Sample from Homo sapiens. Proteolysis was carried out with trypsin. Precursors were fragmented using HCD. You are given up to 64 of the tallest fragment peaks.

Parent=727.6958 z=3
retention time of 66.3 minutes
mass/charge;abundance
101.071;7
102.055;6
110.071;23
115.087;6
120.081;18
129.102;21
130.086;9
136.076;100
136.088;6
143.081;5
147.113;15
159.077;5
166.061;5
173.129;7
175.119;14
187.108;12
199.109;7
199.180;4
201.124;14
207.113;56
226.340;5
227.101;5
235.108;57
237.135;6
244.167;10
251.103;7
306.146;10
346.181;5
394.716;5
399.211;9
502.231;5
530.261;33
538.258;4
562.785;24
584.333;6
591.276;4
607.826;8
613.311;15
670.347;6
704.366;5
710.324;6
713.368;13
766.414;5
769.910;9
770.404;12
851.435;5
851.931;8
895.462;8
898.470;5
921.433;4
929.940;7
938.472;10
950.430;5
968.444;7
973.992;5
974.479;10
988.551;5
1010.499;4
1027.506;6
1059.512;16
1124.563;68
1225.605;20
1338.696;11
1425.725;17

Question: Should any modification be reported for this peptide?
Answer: Yes. Present: carbamidomethylation on K15.

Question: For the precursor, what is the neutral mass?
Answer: By the relation M = (m/z − 1.00728) × 3, M is 2180.066 Da.

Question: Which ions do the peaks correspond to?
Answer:
Imm-Y	136.076
y8	1124.563
b2	235.108
a2	207.113
y8^2+	562.785
Imm-H	110.071
y9	1225.605
y11	1425.725
y9^2+	613.311
LS internal	201.124
y1	175.119
y11^2+	713.368
y5	770.404
y10	1338.696
b3	306.146
y15^2+	938.472
y12^2+	769.910
y3	399.211
y13^2+ isotope	851.931
LS-28 internal	173.129
SY internal	251.103
Imm-Q	101.071
TP internal	199.109
y7	1027.506
Imm-E	102.055
AA-28 internal	115.087
y4	584.333
y6	898.470
y16^2+	973.992
y13^2+	851.435
AA internal	143.081
y11-18^2+	704.366
AS internal	159.077

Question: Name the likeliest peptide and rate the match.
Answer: YAASSYLSLTPEQWK[Carbamidomethyl]SHR
Certainty: high, 90%

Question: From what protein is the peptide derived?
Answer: Immunoglobulin lambda-1 light chain (P0DOX8), residues 176 to 193 (shared; other genes: 5).

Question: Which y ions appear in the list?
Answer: y1, y3, y4, y5, y6, y7, y8, y9, y10, y11, y12, y13, y15 and y16.

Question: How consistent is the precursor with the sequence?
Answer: Expected m/z 727.6956; deviation +0.2 ppm.